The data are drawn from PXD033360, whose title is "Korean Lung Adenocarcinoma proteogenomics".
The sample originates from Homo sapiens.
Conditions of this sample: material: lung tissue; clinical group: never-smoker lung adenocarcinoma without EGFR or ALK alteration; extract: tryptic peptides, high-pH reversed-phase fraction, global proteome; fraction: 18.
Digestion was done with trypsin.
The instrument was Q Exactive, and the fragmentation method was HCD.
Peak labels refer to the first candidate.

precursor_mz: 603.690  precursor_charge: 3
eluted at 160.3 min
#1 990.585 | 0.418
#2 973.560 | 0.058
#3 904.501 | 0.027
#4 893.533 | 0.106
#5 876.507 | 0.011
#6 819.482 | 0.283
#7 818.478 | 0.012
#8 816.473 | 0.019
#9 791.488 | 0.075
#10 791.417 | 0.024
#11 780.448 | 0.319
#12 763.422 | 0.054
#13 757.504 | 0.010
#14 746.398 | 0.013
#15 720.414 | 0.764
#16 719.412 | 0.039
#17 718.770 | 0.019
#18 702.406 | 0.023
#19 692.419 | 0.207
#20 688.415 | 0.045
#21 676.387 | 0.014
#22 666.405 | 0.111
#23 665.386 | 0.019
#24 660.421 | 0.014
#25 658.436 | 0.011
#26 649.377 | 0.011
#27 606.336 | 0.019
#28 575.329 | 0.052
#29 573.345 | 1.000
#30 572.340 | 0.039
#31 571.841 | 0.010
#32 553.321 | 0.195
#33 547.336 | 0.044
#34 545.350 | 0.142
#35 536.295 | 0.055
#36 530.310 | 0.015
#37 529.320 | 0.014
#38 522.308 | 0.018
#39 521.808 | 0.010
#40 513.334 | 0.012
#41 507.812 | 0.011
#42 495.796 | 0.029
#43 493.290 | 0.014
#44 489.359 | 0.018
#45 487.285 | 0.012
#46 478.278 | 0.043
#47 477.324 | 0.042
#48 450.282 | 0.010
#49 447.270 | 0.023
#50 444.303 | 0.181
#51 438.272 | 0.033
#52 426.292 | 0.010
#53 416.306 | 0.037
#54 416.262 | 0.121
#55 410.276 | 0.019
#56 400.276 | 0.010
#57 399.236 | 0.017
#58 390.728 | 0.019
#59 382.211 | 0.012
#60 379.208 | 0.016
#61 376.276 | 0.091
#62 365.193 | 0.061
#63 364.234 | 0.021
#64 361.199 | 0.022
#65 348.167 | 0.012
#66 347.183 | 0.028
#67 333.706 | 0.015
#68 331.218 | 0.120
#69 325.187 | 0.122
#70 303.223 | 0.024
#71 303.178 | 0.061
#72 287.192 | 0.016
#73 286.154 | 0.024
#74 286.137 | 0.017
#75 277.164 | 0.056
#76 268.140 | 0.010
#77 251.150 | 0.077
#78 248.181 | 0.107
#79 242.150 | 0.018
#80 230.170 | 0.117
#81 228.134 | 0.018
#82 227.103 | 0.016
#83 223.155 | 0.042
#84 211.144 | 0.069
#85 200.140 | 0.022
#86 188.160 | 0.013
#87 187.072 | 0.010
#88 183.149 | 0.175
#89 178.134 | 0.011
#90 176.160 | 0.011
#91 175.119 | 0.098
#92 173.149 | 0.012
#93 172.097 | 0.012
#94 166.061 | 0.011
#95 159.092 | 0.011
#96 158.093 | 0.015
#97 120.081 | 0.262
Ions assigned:
175.119: y1
303.178: y2
416.262: y3
553.321: y4
277.164: y4 2+
666.405: y5
333.706: y5 2+
780.448: y6
390.728: y6 2+
893.533: y7
447.270: y7 2+
990.585: y8
495.796: y8 2+
331.218: b1
444.303: b2
573.345: b3
720.414: b4
819.482: b5
158.093: y1-NH3
286.154: y2-NH3
399.236: y3-NH3
536.295: y4-NH3
649.377: y5-NH3
763.422: y6-NH3
382.211: y6-NH3 2+
876.507: y7-NH3
973.560: y8-NH3
487.285: y8-NH3 2+
426.292: b2-H2O
702.406: b4-H2O
303.223: a1
416.306: a2
545.350: a3
692.419: a4
791.488: a5
183.149: int PI-CO
200.140: int IN-CO
211.144: int PI
223.155: int LH-CO
228.134: int IN
242.150: int LQ
251.150: int LH
325.187: int PIN
364.234: int LHL
365.193: int NLH
379.208: int HLQ
438.272: int PINL
478.278: int INLH
575.329: int PINLH
688.415: int PINLHL
120.081: imm(F)
230.170: tag ion
Best match: [TMT6plex]-TLEFVPINLHLQR (very high)
Modifications: a TMT 6/10/11-plex tag on the N-terminus; Elemental formula: C81[13C]4H138N21[15N]O21; Calculated mass: 1808.0511 Da; Explained intensity: 86%; Cleavages seen: 12 of 12; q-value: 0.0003; From protein: Inositol polyphosphate 4-phosphatase type II (INPP4B, O15327); Organism: Homo sapiens; Observed mass: 1808.048 Da; Order taken from the database: none